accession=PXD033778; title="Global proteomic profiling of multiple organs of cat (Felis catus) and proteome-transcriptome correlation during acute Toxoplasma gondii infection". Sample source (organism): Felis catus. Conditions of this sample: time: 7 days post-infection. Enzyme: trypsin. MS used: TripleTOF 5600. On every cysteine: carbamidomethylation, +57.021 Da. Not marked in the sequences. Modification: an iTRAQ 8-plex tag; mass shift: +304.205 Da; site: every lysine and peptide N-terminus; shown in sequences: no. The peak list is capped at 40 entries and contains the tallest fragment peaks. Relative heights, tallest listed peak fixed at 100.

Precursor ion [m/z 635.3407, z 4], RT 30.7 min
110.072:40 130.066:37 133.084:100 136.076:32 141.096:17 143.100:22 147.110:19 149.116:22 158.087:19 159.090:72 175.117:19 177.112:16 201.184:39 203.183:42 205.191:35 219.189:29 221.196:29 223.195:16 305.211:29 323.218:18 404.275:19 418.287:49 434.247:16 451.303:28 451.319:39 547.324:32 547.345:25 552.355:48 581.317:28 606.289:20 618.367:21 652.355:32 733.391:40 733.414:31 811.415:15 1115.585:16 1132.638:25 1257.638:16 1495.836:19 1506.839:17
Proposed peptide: LEADVSGRPPPTM(+15.99)EWTK
Assignment confidence: 0.90
Other candidates: none
Elemental formula: C98[13C]14H180N28[15N]2O34S
Monoisotopic mass: 2537.3409 Da
Error: -2.8 ppm
Matched intensity: 20%
Cleavages seen: 6 of 16
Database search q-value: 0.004
Source protein: Titin (TTN, A0ABI8A553)
Taxon: Felis catus
Residues the ladder does not order: L1-E2, A3-D4, V5-R8, T12-M13, E14-T16
Assignments: 159.090 (immonium W) | 434.247 (y4^2) | 451.319 (y1) | 547.345 (b2) | 733.414 (b4) | 1115.585 (y6) | 1132.638 (b8) | 1506.839 (b12-H2O)